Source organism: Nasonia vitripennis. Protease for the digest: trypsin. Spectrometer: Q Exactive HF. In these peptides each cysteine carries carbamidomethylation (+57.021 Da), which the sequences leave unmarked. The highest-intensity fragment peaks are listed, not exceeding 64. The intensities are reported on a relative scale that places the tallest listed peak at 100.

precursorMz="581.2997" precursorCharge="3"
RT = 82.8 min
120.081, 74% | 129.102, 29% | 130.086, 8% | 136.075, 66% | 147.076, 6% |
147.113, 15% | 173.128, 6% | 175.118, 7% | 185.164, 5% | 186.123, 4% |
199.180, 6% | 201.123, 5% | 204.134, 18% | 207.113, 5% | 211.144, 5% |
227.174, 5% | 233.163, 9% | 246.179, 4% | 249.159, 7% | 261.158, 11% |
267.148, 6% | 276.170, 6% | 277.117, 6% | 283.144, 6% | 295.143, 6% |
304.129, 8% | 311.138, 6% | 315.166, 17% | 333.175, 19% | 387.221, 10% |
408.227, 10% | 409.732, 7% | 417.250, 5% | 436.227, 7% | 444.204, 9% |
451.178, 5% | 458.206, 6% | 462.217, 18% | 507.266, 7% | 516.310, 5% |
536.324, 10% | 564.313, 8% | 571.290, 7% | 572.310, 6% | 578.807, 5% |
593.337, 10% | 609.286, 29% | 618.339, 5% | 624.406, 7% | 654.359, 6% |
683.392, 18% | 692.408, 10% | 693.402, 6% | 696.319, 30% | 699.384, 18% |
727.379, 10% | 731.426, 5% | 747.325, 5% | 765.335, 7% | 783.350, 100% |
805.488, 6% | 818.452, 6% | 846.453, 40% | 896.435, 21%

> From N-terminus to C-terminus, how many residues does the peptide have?
A total of 14 residues.

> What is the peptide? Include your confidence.
#1 FKLFFYISSFEEGK (0.99)

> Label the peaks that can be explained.
y1 147.113, y2 204.134, y3 333.175, y4 462.217, y5 609.286, y6 696.319, y7 783.350, y8 896.435, b2 276.170, b4 536.324, b5 683.392, b6 846.453, y1-H2O 129.102, y1-NH3 130.086, y3-H2O 315.166, y4-H2O 444.204, y7-H2O 765.335, b3-H2O++ 186.123, int(IS-CO) 173.128, int(IS) 201.123, int(LF-CO) 233.163, int(LF) 261.158, int(FF-CO) 267.148, int(FE) 277.117, int(FY-CO) 283.144, int(FF) 295.143, int(FY) 311.138, int(LFF) 408.227, int(SSFE) 451.178, int(FFY) 458.206, int(LFFY) 571.290, immonium F 120.081, immonium Y 136.075